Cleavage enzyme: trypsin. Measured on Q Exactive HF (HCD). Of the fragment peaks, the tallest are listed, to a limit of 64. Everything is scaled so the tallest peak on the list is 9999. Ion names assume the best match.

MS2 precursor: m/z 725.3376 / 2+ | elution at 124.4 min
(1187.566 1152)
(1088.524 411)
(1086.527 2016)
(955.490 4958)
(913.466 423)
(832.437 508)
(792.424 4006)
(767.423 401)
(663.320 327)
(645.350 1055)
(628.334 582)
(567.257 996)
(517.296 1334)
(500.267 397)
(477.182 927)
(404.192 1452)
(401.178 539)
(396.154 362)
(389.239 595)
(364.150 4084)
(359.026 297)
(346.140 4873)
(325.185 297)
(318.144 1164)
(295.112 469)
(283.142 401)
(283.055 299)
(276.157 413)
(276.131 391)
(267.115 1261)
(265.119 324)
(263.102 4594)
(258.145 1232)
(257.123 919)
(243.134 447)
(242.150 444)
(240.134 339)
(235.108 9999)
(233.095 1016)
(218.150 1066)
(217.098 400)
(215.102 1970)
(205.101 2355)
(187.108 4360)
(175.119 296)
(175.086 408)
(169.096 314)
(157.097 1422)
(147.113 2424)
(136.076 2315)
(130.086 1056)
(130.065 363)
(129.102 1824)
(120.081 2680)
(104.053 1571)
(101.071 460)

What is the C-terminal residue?
Lysine, symbol K.

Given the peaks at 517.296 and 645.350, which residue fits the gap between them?
It works out to 128.054, which fits glutamine (Q) (residue mass 128.059).

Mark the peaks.
147.113	y1 +K
276.157	y2 +E
389.239	y3 +I
517.296	y4 +Q
645.350	y5 +Q
792.424	y6 +F
955.490	y7 +Y
1086.527	y8 +M
1187.566	y9 +T
263.102	b2 +DF
364.150	b3 +T
129.102	y1-H2O
130.086	y1-NH3
258.145	y2-H2O
500.267	y4-NH3
628.334	y5-NH3
346.140	b3-H2O
477.182	b4-H2O
235.108	a2
205.101	int. TM-CO
233.095	int. TM
242.150	int. QI
243.134	int. IE
257.123	int. QQ
267.115	int. MY-CO
276.131	int. FQ
295.112	int. MY
404.192	int. FQQ
567.257	int. YFQQ
101.071	Q immonium
104.053	M immonium
120.081	F immonium
136.076	Y immonium

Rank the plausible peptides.
#1 DFTMYFQQIEK	99%

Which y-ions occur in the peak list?
y1, y2, y3, y4, y5, y6, y7, y8 and y9.

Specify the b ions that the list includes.
b2 and b3.